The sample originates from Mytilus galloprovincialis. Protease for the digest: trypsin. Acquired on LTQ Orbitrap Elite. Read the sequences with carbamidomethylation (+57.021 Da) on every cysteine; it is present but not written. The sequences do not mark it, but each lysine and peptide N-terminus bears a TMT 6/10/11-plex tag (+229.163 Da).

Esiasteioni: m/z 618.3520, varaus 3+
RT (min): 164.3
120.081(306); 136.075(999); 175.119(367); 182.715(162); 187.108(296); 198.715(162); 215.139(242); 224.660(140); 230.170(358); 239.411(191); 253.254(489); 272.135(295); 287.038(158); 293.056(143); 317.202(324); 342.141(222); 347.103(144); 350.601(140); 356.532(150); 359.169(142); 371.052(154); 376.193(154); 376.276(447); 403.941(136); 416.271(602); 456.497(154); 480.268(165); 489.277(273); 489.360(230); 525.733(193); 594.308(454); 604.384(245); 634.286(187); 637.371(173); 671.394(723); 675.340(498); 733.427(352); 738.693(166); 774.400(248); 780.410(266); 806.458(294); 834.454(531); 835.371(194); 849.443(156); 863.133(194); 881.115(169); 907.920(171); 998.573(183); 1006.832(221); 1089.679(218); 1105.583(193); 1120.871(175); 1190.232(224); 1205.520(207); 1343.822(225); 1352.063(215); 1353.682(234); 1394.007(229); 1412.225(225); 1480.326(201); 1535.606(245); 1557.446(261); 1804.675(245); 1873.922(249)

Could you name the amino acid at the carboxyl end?
The residue is lysine (K).

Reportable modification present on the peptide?
No.

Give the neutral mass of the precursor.
The m/z less the proton mass (1.00728), all multiplied by 3, is 1852.034 Da.

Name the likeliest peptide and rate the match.
SYNVSNLLEDLK
Chance of being right: 0.99

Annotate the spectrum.
y1 376.276, y2 489.360, y3 604.384, y4 733.427, b1 317.202, b2 480.268, b3 594.308, b5 780.410, Y immonium 136.075, whole tag 230.170

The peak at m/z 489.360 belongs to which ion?
Peak m/z 489.360 -> y2: the last 2 residues (LK), charge 1+.

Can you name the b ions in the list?
b1, b2, b3 and b5.

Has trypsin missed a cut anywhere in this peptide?
There are none.

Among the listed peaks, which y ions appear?
y1, y2, y3 and y4.